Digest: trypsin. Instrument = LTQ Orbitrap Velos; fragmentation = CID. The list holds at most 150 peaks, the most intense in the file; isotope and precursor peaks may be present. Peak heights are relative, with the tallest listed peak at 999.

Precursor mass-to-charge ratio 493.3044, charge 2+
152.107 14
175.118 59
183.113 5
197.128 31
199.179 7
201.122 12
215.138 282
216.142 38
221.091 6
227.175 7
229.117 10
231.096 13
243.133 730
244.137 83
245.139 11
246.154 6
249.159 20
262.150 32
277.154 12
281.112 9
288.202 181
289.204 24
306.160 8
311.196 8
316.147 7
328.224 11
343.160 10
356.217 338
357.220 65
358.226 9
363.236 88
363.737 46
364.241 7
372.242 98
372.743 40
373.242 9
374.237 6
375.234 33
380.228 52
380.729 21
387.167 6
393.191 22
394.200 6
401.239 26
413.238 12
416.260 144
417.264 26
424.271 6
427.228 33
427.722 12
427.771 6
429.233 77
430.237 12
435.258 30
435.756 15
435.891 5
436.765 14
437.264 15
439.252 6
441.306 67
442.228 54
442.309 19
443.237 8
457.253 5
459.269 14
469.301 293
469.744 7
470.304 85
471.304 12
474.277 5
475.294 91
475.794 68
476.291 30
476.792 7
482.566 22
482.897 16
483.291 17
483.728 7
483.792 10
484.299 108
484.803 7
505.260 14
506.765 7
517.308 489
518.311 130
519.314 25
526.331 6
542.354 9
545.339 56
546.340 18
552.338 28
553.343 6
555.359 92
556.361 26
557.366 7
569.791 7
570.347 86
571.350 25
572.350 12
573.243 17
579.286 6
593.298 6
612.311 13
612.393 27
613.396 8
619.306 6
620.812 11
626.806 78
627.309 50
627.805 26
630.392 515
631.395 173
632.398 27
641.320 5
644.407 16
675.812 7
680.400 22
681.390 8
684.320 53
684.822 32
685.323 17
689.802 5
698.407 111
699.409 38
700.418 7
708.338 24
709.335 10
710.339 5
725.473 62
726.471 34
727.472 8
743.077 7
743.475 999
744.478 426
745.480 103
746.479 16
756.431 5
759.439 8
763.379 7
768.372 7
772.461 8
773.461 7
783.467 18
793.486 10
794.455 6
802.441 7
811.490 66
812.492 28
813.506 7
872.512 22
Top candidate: LEILTQLR
How sure: secure, 99%
PTMs: none
Molecular formula: C44H80N12O13
Theoretical neutral mass: 984.5968 Da
Precursor mass error: -2.6 ppm
Matched intensity: 78%
Backbone bonds with an ion: 7 of 7
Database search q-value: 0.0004
Observed mass: 984.594 Da
Interpreted peaks:
175.12,y1
199.18,internal IL-CO
215.14,a2
216.14,a2 13C
227.18,internal IL
243.13,b2
244.14,b2 13C
245.14,b2 13C2
288.20,y2
289.20,y2 13C
328.22,a3
356.22,b3
357.22,b3 13C
358.23,b3 13C2
363.24,y6-H2O++
363.74,y6-H2O++ 13C
364.24,y6-H2O++ 13C2
372.24,y6++
372.74,y6++ 13C
373.24,y6++ 13C2
416.26,y3
417.26,y3 13C
436.77,y7++
437.26,y7++ 13C
441.31,a4
442.31,a4 13C
469.30,b4
470.30,b4 13C
471.30,b4 13C2
484.30,parent-H2O++
484.80,parent-H2O++ 13C
517.31,y4
518.31,y4 13C
519.31,y4 13C2
542.35,a5
552.34,b5-H2O
553.34,b5-H2O 13C
570.35,b5
571.35,b5 13C
572.35,b5 13C2
630.39,y5
631.40,y5 13C
632.40,y5 13C2
680.40,b6-H2O
698.41,b6
699.41,b6 13C
700.42,b6 13C2
743.48,y6
744.48,y6 13C
745.48,y6 13C2
746.48,y6 13C3
793.49,b7-H2O
811.49,b7
812.49,b7 13C
872.51,y7